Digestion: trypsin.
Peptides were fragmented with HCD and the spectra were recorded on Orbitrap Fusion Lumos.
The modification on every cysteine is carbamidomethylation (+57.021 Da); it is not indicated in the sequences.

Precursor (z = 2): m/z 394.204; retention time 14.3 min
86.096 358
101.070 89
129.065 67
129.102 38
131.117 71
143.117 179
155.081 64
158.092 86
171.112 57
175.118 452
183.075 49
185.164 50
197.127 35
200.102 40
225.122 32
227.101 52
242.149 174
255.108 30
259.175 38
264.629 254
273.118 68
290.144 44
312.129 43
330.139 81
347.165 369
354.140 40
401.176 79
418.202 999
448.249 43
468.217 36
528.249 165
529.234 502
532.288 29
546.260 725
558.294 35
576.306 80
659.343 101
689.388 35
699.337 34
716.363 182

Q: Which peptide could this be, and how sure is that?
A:
- AGLQAGDR (near certain, 99%)

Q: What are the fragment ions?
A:
y1: 175.118
y2: 290.144
y3: 347.165
y4: 418.202
y5: 546.260
y6: 659.343
y7: 716.363
b2: 129.065
b3: 242.149
y1-17: 158.092
y2-17: 273.118
y3-17: 330.139
y4-17: 401.176
y5-18: 528.249
y5-17: 529.234
y5-18^2: 264.629
y7-17: 699.337
a2: 101.070
int GL-28: 143.117
int GL: 171.112
int QA: 200.102
imm L/I: 86.096

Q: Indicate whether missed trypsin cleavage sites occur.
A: No.

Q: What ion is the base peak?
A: The peak at m/z 418.202 belongs to y4, i.e. the last 4 residues (AGDR), charge 1+.

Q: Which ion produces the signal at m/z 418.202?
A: What appears at m/z 418.202 is y4, namely the last 4 residues (AGDR), charge 1+.